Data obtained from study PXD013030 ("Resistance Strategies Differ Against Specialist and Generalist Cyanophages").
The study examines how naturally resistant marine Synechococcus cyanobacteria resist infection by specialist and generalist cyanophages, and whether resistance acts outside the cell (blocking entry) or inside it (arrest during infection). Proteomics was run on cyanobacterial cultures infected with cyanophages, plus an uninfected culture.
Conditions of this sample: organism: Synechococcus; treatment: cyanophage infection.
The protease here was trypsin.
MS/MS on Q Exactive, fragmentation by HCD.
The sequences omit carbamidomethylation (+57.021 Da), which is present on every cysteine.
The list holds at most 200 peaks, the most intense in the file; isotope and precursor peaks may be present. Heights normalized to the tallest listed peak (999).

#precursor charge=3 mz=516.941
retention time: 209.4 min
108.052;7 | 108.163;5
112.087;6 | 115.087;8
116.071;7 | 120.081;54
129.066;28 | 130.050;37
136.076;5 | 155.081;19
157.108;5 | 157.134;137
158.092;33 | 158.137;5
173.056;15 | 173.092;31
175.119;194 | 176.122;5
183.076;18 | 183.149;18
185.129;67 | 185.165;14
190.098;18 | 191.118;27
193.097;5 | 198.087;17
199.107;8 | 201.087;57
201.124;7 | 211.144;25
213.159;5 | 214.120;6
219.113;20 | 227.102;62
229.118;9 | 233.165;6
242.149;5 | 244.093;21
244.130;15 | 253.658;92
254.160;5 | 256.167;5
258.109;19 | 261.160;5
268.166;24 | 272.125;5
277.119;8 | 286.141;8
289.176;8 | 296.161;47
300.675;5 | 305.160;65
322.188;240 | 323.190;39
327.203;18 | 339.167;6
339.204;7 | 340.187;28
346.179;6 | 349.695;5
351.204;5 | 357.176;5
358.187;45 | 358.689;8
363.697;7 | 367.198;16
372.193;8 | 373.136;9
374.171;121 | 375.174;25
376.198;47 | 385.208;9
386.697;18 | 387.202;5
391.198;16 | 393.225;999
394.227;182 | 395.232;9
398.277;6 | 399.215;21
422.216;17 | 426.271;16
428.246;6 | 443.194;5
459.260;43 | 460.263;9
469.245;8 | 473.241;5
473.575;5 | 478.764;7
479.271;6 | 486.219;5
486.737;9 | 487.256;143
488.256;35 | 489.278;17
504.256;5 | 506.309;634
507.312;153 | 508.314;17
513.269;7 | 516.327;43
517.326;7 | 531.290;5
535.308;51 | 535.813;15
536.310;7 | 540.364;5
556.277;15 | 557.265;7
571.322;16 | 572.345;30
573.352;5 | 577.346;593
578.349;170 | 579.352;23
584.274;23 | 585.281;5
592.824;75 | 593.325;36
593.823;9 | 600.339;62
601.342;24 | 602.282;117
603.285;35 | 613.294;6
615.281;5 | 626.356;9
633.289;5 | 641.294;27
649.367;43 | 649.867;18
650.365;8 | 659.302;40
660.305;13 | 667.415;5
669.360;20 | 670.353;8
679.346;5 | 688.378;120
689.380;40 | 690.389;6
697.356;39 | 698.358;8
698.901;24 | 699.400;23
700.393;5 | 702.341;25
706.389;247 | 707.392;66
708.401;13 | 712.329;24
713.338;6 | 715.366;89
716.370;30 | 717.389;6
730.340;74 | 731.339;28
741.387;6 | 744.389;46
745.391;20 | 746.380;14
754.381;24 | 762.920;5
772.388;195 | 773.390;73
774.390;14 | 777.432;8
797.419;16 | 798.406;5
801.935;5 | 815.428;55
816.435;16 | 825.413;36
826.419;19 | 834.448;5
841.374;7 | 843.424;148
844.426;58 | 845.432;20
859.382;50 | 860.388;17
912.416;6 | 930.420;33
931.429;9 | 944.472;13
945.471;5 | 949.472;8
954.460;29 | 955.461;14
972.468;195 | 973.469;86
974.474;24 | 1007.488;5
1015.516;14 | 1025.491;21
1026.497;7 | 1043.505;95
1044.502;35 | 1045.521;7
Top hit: LPEFLDGAEAIAFR [good, 90%]; or PLEFLDGAEAIAFR [speculative, 10%]
Two adjacent residues could be the other way round.
Chemical formula: C72H109N17O21
Calculated monoisotopic mass: 1547.7984 Da
Matched intensity: 83%
Bonds covered: 12 of 13
Residues whose order the peaks leave open: L1-P2
Fragment annotation, assuming the first:
m/z 112.087: R-NH3 immonium
m/z 120.081: F immonium
m/z 129.066: int GA
m/z 157.108: y1-H2O
m/z 157.134: int AI-CO
m/z 158.092: y1-NH3
m/z 158.137: int AI-CO isotope
m/z 173.056: int DG
m/z 173.092: int AE-CO
m/z 175.119: y1
m/z 176.122: y1 isotope
m/z 183.076: int AE-H2O
m/z 183.149: a2
m/z 185.129: int AI
m/z 191.118: int AF-CO
m/z 199.107: int PE-CO
m/z 201.087: int AE
m/z 201.124: int LD-CO
m/z 211.144: b2
m/z 219.113: int AF
m/z 227.102: int PE
m/z 229.118: int LD
m/z 233.165: int FL-CO
m/z 244.093: int DGA
m/z 253.658: y4++
m/z 254.160: y4++ isotope
m/z 256.167: int AIA
m/z 258.109: int GAE
m/z 261.160: int FL
m/z 272.125: int AEA
m/z 277.119: int EF
m/z 286.141: int LDG
m/z 289.176: y5++
m/z 305.160: y2-NH3
m/z 322.188: y2
m/z 323.190: y2 isotope
m/z 340.187: b3
m/z 357.176: int LDGA
m/z 373.136: int DGAE
m/z 374.171: int PEF
m/z 375.174: int PEF isotope
m/z 376.198: y3-NH3
m/z 385.208: int AEAI
m/z 393.225: y3
m/z 394.227: y3 isotope
m/z 395.232: y3 2nd isotope
m/z 459.260: a4
m/z 460.263: a4 isotope
m/z 469.245: b4-H2O
m/z 487.256: b4
m/z 488.256: b4 isotope
m/z 489.278: y4-NH3
m/z 506.309: y4
m/z 507.312: y4 isotope
m/z 508.314: y4 2nd isotope
m/z 572.345: a5
m/z 573.352: a5 isotope
m/z 577.346: y5
m/z 578.349: y5 isotope
m/z 579.352: y5 2nd isotope
m/z 600.339: b5
m/z 601.342: b5 isotope
m/z 602.282: int PEFLD
m/z 603.285: int PEFLD isotope
m/z 659.302: int PEFLDG
m/z 660.305: int PEFLDG isotope
m/z 688.378: y6-H2O
m/z 689.380: y6-H2O isotope
m/z 690.389: y6-H2O 2nd isotope
m/z 697.356: b6-H2O
m/z 698.358: b6-H2O isotope
m/z 706.389: y6
m/z 707.392: y6 isotope
m/z 708.401: y6 2nd isotope
m/z 715.366: b6
m/z 716.370: b6 isotope
m/z 744.389: a7
m/z 745.391: a7 isotope
m/z 754.381: b7-H2O
m/z 772.388: b7
m/z 773.390: b7 isotope
m/z 774.390: b7 2nd isotope
m/z 777.432: y7
m/z 815.428: a8
m/z 816.435: a8 isotope
m/z 825.413: b8-H2O
m/z 826.419: b8-H2O isotope
m/z 834.448: y8
m/z 843.424: b8
m/z 844.426: b8 isotope
m/z 845.432: b8 2nd isotope
m/z 944.472: a9
m/z 945.471: a9 isotope
m/z 949.472: y9
m/z 954.460: b9-H2O
m/z 955.461: b9-H2O isotope
m/z 972.468: b9
m/z 973.469: b9 isotope
m/z 974.474: b9 2nd isotope
m/z 1015.516: a10
m/z 1025.491: b10-H2O
m/z 1026.497: b10-H2O isotope
m/z 1043.505: b10
m/z 1044.502: b10 isotope